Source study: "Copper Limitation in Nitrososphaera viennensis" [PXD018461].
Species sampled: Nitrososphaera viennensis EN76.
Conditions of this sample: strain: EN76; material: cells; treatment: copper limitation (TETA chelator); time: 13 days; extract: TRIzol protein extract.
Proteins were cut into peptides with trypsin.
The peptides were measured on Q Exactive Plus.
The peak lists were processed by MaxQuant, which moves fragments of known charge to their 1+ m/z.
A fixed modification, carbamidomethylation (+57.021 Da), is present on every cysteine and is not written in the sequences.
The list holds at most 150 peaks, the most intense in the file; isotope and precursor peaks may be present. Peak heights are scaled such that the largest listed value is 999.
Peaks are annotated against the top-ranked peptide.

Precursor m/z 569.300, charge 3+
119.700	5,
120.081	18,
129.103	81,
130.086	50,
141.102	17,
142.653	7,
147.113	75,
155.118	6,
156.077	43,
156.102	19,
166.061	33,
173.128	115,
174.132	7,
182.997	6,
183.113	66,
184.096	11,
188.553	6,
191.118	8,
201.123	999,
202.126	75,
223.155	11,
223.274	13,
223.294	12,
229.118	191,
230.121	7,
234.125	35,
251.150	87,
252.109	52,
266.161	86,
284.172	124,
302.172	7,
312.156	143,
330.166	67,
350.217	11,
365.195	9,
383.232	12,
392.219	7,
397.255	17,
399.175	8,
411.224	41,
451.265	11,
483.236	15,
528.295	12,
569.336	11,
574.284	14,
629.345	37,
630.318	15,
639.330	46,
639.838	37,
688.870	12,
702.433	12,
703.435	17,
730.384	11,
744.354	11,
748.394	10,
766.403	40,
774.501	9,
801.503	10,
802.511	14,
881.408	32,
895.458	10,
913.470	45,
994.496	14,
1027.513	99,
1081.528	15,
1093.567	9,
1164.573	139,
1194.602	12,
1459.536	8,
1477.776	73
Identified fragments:
| m/z | ion |
|---|---|
| 147.113 | y1 |
| 284.172 | y2 |
| 397.255 | y3 |
| 528.295 | y4 |
| 629.345 | y5 |
| 766.403 | y6 |
| 913.470 | y7 |
| 1027.513 | y8 |
| 1164.573 | y9 |
| 639.330 | y10++ |
| 688.870 | y11++ |
| 1477.776 | y12 |
| 229.118 | b2 |
| 330.166 | b3 |
| 129.103 | y1-H2O |
| 130.086 | y1-NH3 |
| 266.161 | y2-H2O |
| 748.394 | y6-H2O |
| 895.458 | y7-H2O |
| 730.384 | y12-H2O++ |
| 312.156 | b3-H2O |
| 411.224 | b4-H2O |
| 201.123 | a2 |
| 302.172 | a3 |
| 223.155 | int. IH-CO |
| 251.150 | int. IH |
| 252.109 | int. HN |
| 350.217 | int. VIH |
| 365.195 | int. IHN |
| 399.175 | int. HNF |
| 451.265 | int. TVIH |
| 483.236 | int. HTMI |
| 120.081 | imm(F) |
| 202.126 | a2 isotope |
| 230.121 | b2 isotope |
| 639.838 | y10++ isotope |
Best hit: DLTVIHNFHTMIHK (confident)
Mods: none
Formula: C77H120N22O20S
Theoretical neutral mass: 1704.8770 Da
Share of listed intensity explained: 81%
Cleavages seen: 12 of 13
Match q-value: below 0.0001
From protein: Uncharacterized protein (NVIE_012190, A0A060HQL6)
Species: Nitrososphaera viennensis
Neutral mass: 1704.878 Da
Order not fixed by the main ion series: D1-L2